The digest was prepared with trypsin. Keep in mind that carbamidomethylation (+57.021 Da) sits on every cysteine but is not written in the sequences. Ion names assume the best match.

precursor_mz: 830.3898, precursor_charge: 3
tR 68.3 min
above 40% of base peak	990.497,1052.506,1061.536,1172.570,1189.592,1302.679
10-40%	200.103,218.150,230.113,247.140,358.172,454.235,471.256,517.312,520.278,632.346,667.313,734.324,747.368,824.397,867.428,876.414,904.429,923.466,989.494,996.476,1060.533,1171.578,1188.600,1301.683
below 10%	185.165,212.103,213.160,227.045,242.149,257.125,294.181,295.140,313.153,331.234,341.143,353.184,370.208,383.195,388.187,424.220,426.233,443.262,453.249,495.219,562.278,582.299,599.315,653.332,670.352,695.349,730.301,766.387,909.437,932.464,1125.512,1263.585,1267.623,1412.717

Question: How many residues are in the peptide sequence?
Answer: Length: 21 residues.

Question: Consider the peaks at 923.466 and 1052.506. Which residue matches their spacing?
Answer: The gap amounts to 129.040; the matching residue is glutamate (E) at residue mass 129.043.

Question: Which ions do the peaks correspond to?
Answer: 294.181 -> y2, 295.140 -> int. PNT-H2O, 313.153 -> int. PNT, 388.187 -> b3, 495.219 -> int. HEVE, 520.278 -> y4, 667.313 -> y5, 695.349 -> b6, 766.387 -> y6, 824.397 -> b7, 867.428 -> y7, 923.466 -> b8, 996.476 -> y8, 1052.506 -> b9, 1125.512 -> y9, 1263.585 -> b11

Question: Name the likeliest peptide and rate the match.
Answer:
1. (-17.03)-QYLAVHEVEPNTEETVM(+15.99)PEFK (secure)
Likely also present: TGAQLQAIEDDWLAK/2 at m/z 829.92, with 218.150 -> y2, 230.113 -> b3, 331.234 -> y3, 358.172 -> b4, 471.256 -> b5, 517.312 -> y4, 599.315 -> b6, 632.346 -> y5, 670.352 -> b7, 747.368 -> y6, 876.414 -> y7, 989.494 -> y8, 1060.533 -> y9, 1301.683 -> y11